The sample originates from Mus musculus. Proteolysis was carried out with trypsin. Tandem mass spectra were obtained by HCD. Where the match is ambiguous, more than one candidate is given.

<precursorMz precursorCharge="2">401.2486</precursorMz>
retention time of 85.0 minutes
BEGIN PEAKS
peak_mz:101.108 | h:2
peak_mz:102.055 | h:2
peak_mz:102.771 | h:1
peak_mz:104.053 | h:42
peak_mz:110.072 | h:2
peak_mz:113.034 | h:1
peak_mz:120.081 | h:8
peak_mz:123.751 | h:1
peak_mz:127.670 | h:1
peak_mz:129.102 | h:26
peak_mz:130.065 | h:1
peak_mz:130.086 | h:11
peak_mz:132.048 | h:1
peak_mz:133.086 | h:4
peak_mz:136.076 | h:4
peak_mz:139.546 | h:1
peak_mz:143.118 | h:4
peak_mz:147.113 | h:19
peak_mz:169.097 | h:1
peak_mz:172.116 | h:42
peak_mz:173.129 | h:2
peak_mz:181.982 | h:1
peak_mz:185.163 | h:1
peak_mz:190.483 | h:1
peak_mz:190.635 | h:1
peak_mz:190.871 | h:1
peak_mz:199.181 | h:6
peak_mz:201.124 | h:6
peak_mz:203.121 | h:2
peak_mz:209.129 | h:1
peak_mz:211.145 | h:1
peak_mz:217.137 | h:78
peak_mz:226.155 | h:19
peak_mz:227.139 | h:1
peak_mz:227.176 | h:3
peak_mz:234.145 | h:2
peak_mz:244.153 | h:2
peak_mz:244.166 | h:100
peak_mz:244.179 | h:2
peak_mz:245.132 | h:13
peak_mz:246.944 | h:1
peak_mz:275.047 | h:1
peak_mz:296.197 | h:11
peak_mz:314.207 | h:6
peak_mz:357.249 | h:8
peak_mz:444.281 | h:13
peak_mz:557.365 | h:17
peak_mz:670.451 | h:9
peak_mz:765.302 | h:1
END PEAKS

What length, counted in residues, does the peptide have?
Its length is 7 residues.

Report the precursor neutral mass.
That works out to 800.483 Da: (m/z − 1.00728) × 2.

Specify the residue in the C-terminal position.
Lysine, written K.

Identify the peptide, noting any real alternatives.
MLISLPK
Estimated confidence: 99%
Other possibilities: none

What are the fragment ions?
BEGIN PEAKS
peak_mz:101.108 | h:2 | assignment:immonium K
peak_mz:102.055 | h:2 | assignment:unknown
peak_mz:102.771 | h:1 | assignment:unknown
peak_mz:104.053 | h:42 | assignment:immonium M
peak_mz:110.072 | h:2 | assignment:unknown
peak_mz:113.034 | h:1 | assignment:unknown
peak_mz:120.081 | h:8 | assignment:unknown
peak_mz:123.751 | h:1 | assignment:unknown
peak_mz:127.670 | h:1 | assignment:unknown
peak_mz:129.102 | h:26 | assignment:y1-H2O
peak_mz:130.065 | h:1 | assignment:unknown
peak_mz:130.086 | h:11 | assignment:y1-NH3
peak_mz:132.048 | h:1 | assignment:unknown
peak_mz:133.086 | h:4 | assignment:unknown
peak_mz:136.076 | h:4 | assignment:unknown
peak_mz:139.546 | h:1 | assignment:unknown
peak_mz:143.118 | h:4 | assignment:unknown
peak_mz:147.113 | h:19 | assignment:y1
peak_mz:169.097 | h:1 | assignment:unknown
peak_mz:172.116 | h:42 | assignment:unknown
peak_mz:173.129 | h:2 | assignment:internal IS-CO
peak_mz:181.982 | h:1 | assignment:unknown
peak_mz:185.163 | h:1 | assignment:unknown
peak_mz:190.483 | h:1 | assignment:unknown
peak_mz:190.635 | h:1 | assignment:unknown
peak_mz:190.871 | h:1 | assignment:unknown
peak_mz:199.181 | h:6 | assignment:internal LI-CO
peak_mz:201.124 | h:6 | assignment:internal IS
peak_mz:203.121 | h:2 | assignment:unknown
peak_mz:209.129 | h:1 | assignment:unknown
peak_mz:211.145 | h:1 | assignment:internal LP
peak_mz:217.137 | h:78 | assignment:a2
peak_mz:226.155 | h:19 | assignment:y2-H2O
peak_mz:227.139 | h:1 | assignment:y2-NH3
peak_mz:227.176 | h:3 | assignment:internal LI
peak_mz:234.145 | h:2 | assignment:unknown
peak_mz:244.153 | h:2 | assignment:unknown
peak_mz:244.166 | h:100 | assignment:y2
peak_mz:244.179 | h:2 | assignment:unknown
peak_mz:245.132 | h:13 | assignment:b2
peak_mz:246.944 | h:1 | assignment:unknown
peak_mz:275.047 | h:1 | assignment:unknown
peak_mz:296.197 | h:11 | assignment:internal LIS-H2O
peak_mz:314.207 | h:6 | assignment:internal LIS
peak_mz:357.249 | h:8 | assignment:y3
peak_mz:444.281 | h:13 | assignment:y4
peak_mz:557.365 | h:17 | assignment:y5
peak_mz:670.451 | h:9 | assignment:y6
peak_mz:765.302 | h:1 | assignment:unknown
END PEAKS

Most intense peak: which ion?
Peak m/z 244.166 -> y2: the last 2 residues (PK), charge 1+.

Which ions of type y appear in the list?
y1, y2, y3, y4, y5 and y6.